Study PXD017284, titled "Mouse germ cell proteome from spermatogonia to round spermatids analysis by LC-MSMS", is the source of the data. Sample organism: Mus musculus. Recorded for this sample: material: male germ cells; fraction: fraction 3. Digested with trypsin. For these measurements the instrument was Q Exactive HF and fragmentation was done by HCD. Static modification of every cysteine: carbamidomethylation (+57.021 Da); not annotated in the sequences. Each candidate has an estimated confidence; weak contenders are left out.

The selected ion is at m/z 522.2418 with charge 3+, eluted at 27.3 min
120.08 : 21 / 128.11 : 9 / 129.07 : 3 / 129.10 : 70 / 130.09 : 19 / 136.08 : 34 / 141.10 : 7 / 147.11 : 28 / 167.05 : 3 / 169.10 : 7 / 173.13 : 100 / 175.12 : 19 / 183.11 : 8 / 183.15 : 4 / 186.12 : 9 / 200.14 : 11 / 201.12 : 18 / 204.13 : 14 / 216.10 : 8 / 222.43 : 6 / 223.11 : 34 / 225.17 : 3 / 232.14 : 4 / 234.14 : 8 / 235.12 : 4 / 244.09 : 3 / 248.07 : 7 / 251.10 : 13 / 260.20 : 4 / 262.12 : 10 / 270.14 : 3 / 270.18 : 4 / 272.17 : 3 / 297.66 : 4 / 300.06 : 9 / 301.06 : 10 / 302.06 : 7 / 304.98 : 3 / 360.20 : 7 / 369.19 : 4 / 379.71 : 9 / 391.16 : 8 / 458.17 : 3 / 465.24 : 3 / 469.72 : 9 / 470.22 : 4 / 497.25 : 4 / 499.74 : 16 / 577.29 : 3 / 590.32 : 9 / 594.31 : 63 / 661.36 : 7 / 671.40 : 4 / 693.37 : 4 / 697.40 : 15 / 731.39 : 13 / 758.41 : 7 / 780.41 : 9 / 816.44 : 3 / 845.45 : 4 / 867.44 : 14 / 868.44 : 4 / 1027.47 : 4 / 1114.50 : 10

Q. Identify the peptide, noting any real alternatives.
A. {"SISYSCSSVPHQGR": 0.99}

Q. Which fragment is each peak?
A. 136.08: Imm-Y, 173.13: a2, 175.12: y1, 183.11: b2-H2O, 201.12: b2, 232.14: y2, 270.14: b3-H2O, 297.66: y5++, 360.20: y3, 497.25: y4, 577.29: y5-NH3, 594.31: y5, 693.37: y6, 780.41: y7, 867.44: y8, 1027.47: y9, 1114.50: y10

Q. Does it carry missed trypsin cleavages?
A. None.

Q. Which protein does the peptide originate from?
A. GATOR2 complex protein MIOS (Mios, Q8VE19), residues 743 to 756.